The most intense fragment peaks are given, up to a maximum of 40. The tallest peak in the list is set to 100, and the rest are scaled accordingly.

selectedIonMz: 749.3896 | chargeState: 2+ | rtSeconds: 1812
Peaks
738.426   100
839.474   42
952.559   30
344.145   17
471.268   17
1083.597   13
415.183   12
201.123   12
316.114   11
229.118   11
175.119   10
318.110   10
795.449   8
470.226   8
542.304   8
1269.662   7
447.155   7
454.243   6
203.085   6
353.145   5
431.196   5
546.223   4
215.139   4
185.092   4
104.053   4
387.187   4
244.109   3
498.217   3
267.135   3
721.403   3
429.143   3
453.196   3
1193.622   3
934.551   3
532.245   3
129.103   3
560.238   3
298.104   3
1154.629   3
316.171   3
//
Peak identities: 104.053 = imm(M); 175.119 = y1; 201.123 = a2; 203.085 = internal-AM; 215.139 = internal-LT; 229.118 = b2; 298.104 = internal-EDA-H2O; 316.114 = internal-EDA; 316.171 = internal-AML; 318.110 = internal-DAM; 344.145 = b3; 387.187 = a4; 415.183 = b4; 431.196 = internal-DAML; 447.155 = internal-EDAM; 454.243 = y4-NH3; 471.268 = y4; 542.304 = y5; 546.223 = b5; 721.403 = y7-NH3; 738.426 = y7; 839.474 = y8; 934.551 = y9-H2O; 952.559 = y9; 1083.597 = y10; 1154.629 = y11; 1269.662 = y12
Proposed peptides:
1) VEDAMLTPVAPAQR - 99%
Molecular formula: C64H108N18O21S; Precursor error: -0.7 ppm; Share of listed intensity explained: 87%; Cleavages seen: 9 of 13; Organism: Myxococcus xanthus; Measured neutral mass: 1496.765 Da

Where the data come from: The specimen is from Myxococcus xanthus DK 1622. Digestion: trypsin. The peptides were measured on Q Exactive.